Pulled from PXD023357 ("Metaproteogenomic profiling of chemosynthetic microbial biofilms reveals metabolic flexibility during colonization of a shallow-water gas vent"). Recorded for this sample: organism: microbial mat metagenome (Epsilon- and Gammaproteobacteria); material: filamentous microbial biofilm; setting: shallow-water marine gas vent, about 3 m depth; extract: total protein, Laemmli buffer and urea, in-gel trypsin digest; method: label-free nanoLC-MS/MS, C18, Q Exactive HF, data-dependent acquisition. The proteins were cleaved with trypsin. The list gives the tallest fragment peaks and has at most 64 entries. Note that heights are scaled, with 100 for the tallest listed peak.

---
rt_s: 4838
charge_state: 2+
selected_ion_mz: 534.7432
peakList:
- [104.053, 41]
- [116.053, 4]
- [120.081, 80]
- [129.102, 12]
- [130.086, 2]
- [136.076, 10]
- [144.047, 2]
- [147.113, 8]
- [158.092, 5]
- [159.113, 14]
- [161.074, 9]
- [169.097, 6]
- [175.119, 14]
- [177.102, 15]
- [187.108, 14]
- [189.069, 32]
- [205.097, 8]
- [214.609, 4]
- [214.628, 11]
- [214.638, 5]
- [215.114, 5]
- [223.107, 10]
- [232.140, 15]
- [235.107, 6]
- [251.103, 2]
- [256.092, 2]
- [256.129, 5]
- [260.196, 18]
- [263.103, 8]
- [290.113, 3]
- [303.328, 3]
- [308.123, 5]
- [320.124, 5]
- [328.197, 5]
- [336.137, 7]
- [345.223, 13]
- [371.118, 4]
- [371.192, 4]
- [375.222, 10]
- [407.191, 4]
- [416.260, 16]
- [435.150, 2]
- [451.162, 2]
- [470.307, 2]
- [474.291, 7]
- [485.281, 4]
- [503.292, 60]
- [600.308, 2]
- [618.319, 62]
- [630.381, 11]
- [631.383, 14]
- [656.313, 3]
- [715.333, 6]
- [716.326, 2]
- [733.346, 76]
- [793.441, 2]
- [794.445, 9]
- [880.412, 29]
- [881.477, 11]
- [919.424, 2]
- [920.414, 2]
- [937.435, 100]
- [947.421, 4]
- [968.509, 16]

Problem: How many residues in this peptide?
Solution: Peptide length = 10 residues.

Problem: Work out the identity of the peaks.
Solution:
ion	m/z
y1+	175.119
y2+	232.140
y3+	345.223
y4+	416.260
y5+	503.292
y6+	618.319
y7+	733.346
y8+	880.412
y9+	937.435
b2+	189.069
b3+	336.137
b4+	451.162
y1-NH3+	158.092
y2-NH3+	215.114
y3-NH3+	328.197
y5-H2O+	485.281
y6-H2O+	600.308
y7-H2O+	715.333
y7-NH3+	716.326
y9-H2O+	919.424
y9-NH3+	920.414
a2+	161.074
GF-CO internal	177.102
GF internal	205.097
FD-CO internal	235.107
FD internal	263.103
GFD internal	320.124
GFDD internal	435.150
imm. M	104.053
imm. F	120.081

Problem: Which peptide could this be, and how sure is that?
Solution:
  MGFDDSALGR	99%

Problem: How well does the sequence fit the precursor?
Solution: Referenced to the computed m/z of 534.7426, the error is +1.2 ppm.

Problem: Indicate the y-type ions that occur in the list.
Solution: y1, y2, y3, y4, y5, y6, y7, y8 and y9.

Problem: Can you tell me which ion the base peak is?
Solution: The peak at m/z 937.435 comes from y9+, that is, the last 9 residues (GFDDSALGR), charge 1+.